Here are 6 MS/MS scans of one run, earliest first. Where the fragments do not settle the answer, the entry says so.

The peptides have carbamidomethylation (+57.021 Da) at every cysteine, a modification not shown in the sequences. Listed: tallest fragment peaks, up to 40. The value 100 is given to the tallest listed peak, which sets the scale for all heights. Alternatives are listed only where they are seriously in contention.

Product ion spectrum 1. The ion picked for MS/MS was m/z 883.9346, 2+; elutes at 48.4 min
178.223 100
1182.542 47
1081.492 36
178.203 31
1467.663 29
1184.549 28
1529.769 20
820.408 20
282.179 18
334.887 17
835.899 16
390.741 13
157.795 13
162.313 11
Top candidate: VTVGDITCTGEGTSK(gg)K
Reliability: 0.85
Other candidates: VTVGDITCTGEGTSKK(gg) (prob. 0.05)
The site of the modification is ambiguous.
Peak assignments for the leading candidate:
b3-H2O 282.18
y7 820.41
y9 1081.49
y10 1182.54
y13 1467.66

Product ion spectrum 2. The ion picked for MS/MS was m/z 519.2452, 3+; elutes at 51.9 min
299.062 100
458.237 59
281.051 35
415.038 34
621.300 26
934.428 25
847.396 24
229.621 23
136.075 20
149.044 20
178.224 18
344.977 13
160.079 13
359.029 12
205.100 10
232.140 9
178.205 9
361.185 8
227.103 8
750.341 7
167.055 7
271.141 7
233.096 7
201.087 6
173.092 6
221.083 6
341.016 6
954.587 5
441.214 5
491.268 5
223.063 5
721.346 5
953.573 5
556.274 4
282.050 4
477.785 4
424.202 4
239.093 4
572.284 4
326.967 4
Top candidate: MTFK(gg)SPEYPEGR
Reliability: 0.99
Other candidates: none found
Peak assignments:
Imm-Y 136.08
a2 205.10
y4^2 229.62
y2 232.14
b2 233.10
y3 361.19
y7^2 424.20
y4-NH3 441.21
y4 458.24
internal K(gg)SPE 556.27
y5 621.30
y6 750.34
y7 847.40
y8 934.43

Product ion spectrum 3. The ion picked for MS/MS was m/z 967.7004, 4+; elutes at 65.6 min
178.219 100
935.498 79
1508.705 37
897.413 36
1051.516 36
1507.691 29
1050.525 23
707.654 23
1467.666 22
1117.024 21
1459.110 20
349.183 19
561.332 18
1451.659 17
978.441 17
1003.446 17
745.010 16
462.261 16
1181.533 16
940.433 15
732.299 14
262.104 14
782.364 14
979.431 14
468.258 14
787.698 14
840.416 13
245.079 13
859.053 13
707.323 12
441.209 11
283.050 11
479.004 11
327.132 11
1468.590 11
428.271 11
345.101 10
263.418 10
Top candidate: HGGYKPSDEHK(gg)TDLNPDNLQGGDDLDPNYVLSSR
Reliability: 0.50
Other candidates: HGGYK(gg)PSDEHKTDLNPDNLQGGDDLDPNYVLSSR (prob. 0.35)
The site of the modification is ambiguous.
Peak assignments for the leading candidate:
internal DE 245.08
internal NPD 327.13
internal GGDD 345.10
y3 349.18
y4 462.26
y8^2 468.26
y5 561.33
b18^3 707.32
b18^3 isotope 707.65
b19^3 745.01
b20^3 787.70
b15^2 897.41
y8 935.50
b26^3 978.44
b17^2 1003.45
y9 1050.53
b19^2 1117.02
b12 1451.66
y14 1507.69
y14 isotope 1508.71

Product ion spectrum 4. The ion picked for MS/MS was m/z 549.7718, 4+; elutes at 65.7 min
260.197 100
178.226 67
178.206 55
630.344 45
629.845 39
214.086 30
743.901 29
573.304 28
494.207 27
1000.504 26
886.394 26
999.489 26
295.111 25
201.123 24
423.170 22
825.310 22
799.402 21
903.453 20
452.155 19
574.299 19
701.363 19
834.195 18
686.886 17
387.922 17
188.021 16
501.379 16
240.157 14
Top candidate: FM(ox)QASEDLLK(gg)EHYVDLK
Reliability: 0.99
Other candidates: none found
Peak assignments:
y2 260.20
b2 295.11
b3 423.17
b4 494.21
y8^2 573.30
y9^2 629.85
y9^2 isotope 630.34
y11^2 743.90
b7 825.31
y7 903.45

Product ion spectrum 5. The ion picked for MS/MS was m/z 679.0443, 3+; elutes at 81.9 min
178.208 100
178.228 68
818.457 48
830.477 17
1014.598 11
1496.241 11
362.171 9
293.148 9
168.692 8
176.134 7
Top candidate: QAVTPPGLQEAINDLVK(gg)K
Reliability: 0.55
Other candidates: QAVTPPGLQEAINDLVKK(gg) (prob. 0.05); something else (prob. 0.40)
The site of the modification is ambiguous.
Peak assignments for the leading candidate:
y14^2 818.46
y6 830.48
y8 1014.60

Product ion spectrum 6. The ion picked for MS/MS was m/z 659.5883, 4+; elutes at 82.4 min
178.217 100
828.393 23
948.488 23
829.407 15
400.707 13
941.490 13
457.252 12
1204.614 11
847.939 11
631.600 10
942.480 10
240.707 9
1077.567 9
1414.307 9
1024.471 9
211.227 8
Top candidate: LQDREWLTELFQQSK(gg)VNMQK
Reliability: 0.60
Other candidates: something else (prob. 0.40)
Peak assignments:
b6 828.39
y13^2 847.94
b7 941.49
y7 948.49
y9 1204.61

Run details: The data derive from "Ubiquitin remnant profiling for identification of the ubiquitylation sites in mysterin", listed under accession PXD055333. The biological material was derived from Homo sapiens. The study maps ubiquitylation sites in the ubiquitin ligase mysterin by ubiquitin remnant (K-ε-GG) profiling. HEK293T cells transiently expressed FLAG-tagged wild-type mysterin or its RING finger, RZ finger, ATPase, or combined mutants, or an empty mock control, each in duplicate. Sample conditions: strain: HEK293T; material: cells; genotype: mysterin wild type overexpression; extract: K-ε-GG ubiquitin remnant peptide enrichment. The sample was digested using trypsin. Acquisition: HCD on Orbitrap Fusion Lumos.